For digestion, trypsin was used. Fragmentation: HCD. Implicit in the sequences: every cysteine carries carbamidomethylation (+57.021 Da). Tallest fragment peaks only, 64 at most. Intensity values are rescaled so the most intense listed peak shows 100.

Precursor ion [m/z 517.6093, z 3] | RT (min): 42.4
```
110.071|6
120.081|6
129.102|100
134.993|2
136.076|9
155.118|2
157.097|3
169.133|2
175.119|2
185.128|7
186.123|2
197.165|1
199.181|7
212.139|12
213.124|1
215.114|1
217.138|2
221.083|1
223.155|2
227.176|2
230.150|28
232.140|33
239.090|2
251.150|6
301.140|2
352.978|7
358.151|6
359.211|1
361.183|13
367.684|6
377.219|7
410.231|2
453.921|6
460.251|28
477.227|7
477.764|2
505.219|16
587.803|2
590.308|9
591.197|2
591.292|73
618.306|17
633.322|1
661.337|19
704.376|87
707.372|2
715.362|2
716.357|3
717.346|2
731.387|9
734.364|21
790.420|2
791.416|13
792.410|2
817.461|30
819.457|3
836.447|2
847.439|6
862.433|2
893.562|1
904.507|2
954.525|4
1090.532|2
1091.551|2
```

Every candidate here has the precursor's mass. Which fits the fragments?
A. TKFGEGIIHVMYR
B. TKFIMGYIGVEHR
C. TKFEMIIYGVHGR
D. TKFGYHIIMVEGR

Candidate D.

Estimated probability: 0.99
Fragment annotation:
Imm-H: 110.071
Imm-F: 120.081
Imm-Y: 136.076
y1: 175.119
int. II-CO: 199.181
b2-H2O: 212.139
b2-NH3: 213.124
y2-NH3: 215.114
int. HI-CO: 223.155
int. II: 227.176
b2: 230.150
y2: 232.140
int. HI: 251.150
int. GYH: 358.151
b3-H2O: 359.211
y3: 361.183
b6²⁺: 367.684
b3: 377.219
y4: 460.251
y8²⁺: 477.764
int. FGYH: 505.219
y10²⁺: 587.803
y5: 591.292
y11²⁺: 661.337
y6: 704.376
b6-H2O: 716.357
b6: 734.364
y7: 817.461
b7: 847.439
y8: 954.525